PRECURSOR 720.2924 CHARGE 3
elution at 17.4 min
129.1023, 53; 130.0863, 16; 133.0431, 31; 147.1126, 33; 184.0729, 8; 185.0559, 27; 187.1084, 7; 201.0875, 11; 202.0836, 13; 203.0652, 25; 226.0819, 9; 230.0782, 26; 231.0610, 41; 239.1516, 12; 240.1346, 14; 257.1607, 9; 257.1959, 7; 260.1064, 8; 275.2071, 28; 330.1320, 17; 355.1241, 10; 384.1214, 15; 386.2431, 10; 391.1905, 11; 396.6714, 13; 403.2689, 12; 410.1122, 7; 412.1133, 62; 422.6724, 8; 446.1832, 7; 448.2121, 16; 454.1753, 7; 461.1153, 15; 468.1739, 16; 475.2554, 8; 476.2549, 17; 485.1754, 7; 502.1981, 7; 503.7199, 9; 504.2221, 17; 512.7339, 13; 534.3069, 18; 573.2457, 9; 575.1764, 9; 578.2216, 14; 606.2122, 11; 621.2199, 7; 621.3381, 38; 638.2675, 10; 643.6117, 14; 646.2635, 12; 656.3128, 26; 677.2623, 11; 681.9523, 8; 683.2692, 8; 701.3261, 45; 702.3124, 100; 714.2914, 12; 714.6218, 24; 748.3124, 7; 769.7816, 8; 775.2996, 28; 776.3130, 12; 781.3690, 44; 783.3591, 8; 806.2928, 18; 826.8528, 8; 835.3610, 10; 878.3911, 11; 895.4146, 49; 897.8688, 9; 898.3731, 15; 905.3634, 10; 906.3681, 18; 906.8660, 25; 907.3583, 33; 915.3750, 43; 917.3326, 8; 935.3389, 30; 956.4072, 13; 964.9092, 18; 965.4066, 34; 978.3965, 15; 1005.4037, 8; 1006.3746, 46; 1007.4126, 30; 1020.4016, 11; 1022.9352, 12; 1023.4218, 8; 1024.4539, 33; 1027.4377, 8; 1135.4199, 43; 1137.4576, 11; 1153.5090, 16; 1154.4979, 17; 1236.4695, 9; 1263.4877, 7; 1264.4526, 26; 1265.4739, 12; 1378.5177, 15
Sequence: N(deam)DVC(cam)REC(cam)AEENC(cam)SMQKK, probability 99%
Mods: deamidation on N1, carbamidomethylation on C4, carbamidomethylation on C7 and carbamidomethylation on C12; Formula: C81H135N27O34S4; Theoretical neutral mass: 2157.8548 Da; Mass error: +0.3 ppm; Matched intensity: 60%; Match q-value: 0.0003; Neutral mass: 2157.855 Da
Assignments: 129.1023 y1-18, 130.0863 y1-17, 133.0431 imm(C(cam)), 147.1126 y1, 201.0875 int(AE), 203.0652 a2, 231.0610 b2, 257.1607 int(QK), 257.1959 y2-18, 260.1064 int(VC(cam)), 275.2071 y2, 330.1320 b3, 386.2431 y3-17, 391.1905 y6^2, 403.2689 y3, 446.1832 int(C(cam)RE), 448.2121 y7^2, 468.1739 b7^2, 503.7199 y8-18^2, 504.2221 y8-17^2, 512.7339 y8^2, 534.3069 y4, 606.2122 int(C(cam)REC(cam)), 621.3381 y5, 643.6117 y15^3, 646.2635 b5, 681.9523 y16^3, 714.2914 prec-18^3, 714.6218 prec-17^3, 748.3124 y12-18^2, 769.7816 b12^2, 775.2996 b6, 781.3690 y6, 826.8528 y13-17^2, 835.3610 y13^2, 878.3911 y7-17, 895.4146 y7, 906.3681 y14-18^2, 906.8660 y14-17^2, 915.3750 y14^2, 917.3326 b7-18, 935.3389 b7, 956.4072 y15-17^2, 964.9092 y15^2, 965.4066 y15^2 M+1, 1006.3746 b8, 1007.4126 y8-17, 1024.4539 y8, 1135.4199 b9, 1153.5090 y9, 1236.4695 a10, 1264.4526 b10, 1378.5177 b11

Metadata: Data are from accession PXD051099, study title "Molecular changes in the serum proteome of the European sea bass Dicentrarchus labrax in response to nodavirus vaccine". Sample: Dicentrarchus labrax. The protease used was trypsin. Analysis was carried out on Orbitrap Exploris 480.